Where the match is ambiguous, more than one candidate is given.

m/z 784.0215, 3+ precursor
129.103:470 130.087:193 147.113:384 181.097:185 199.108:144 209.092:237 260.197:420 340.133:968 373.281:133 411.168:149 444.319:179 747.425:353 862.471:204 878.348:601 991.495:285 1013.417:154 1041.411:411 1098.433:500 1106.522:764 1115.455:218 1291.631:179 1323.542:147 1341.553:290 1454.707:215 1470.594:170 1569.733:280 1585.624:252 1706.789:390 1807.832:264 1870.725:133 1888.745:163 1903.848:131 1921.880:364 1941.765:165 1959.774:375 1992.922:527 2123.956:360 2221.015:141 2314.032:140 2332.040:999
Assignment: EPMANTHDYGKDEDSSEALLK
P(correct): 99%
Other candidates: none in contention
Modifications: none; Molecular formula: C98H152N26O39S; Mass error: -0.2 ppm; Share of listed intensity explained: 80%; Cleavages seen: 16 of 20; From protein: Spectrin alpha chain isoform X1 (LOC113494614, A0A7E5VKL6); Protein positions: 914-934; Organism: Trichoplusia ni; Measured neutral mass: 2349.043 Da; Order not fixed by the main ion series: G10-K11, E13-D14, S15-E17
Annotated peaks:
ion	m/z
b3-H2O	340.133
y10	1106.522
b8-H2O	878.348
y18	1992.922
b10-H2O	1098.433
y1-H2O	129.103
y2	260.197
b9-H2O	1041.411
y15	1706.789
y1	147.113
b18-H2O	1959.774
y17	1921.880
y19	2123.956
y7	747.425
b12-H2O	1341.553
y9	991.495
y14	1569.733
y16	1807.832
b14-H2O	1585.624
b2-H2O	209.092
y13	1454.707
y1-NH3	130.087
y4	444.319
y12	1291.631
b13-H2O	1470.594
b17-H2O	1888.745
b4-H2O	411.168
a2	199.108
y20	2221.015
y3	373.281

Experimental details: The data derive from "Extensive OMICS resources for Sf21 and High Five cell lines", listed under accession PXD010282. The study covers Spodoptera frugiperda and Trichoplusia ni. Sample conditions: strain: High Five; material: cells; extract: tryptic peptides, high pH reversed-phase prefractionated; method: MaxQuant Andromeda peak list, HCD FTMS. The digest was prepared with trypsin. Note that fragments of known charge are reported as if singly charged.